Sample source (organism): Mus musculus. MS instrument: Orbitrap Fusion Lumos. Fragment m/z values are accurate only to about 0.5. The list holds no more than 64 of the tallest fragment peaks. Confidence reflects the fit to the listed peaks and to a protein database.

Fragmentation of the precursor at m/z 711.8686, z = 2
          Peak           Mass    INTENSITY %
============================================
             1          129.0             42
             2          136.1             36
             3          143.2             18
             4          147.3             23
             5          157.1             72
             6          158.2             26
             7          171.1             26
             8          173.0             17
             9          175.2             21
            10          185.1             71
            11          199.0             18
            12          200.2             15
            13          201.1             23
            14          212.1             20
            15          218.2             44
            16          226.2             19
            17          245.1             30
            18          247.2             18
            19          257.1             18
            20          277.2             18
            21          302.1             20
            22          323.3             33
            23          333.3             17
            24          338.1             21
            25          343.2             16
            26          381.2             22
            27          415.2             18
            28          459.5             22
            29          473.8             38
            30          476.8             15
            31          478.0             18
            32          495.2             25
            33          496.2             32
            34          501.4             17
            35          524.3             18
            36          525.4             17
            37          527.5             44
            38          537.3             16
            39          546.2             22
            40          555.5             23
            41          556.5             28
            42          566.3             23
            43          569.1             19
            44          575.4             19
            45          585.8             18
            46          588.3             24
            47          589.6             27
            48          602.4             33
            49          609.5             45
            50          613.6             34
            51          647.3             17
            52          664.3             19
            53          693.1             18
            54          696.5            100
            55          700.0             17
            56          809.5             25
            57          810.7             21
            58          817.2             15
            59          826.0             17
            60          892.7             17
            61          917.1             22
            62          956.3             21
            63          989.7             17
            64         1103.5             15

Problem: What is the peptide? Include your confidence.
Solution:
#1 ALAGGPM[Oxidation]ISIYDAK - 0.99

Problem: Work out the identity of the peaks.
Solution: y(1)-H2O (129.0), imm. Y (136.1), y(1) (147.3), a(2) (157.1), b(2) (185.1), y(2)-NH3 (201.1), y(2) (218.2), y(3) (333.3), y(4) (496.2), y(9)++ (527.5), y(5) (609.5), y(6) (696.5), y(7) (809.5)

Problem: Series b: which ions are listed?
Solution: b2.

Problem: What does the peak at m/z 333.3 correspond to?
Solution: m/z 333.3 is due to y(3), that is, the last 3 residues (DAK), charge 1+.

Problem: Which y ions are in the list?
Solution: y1, y2, y3, y4, y5, y6, y7 and y9.

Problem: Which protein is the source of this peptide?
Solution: Protein N-terminal asparagine amidohydrolase (Ntan1, Q64311), residues 208 to 221.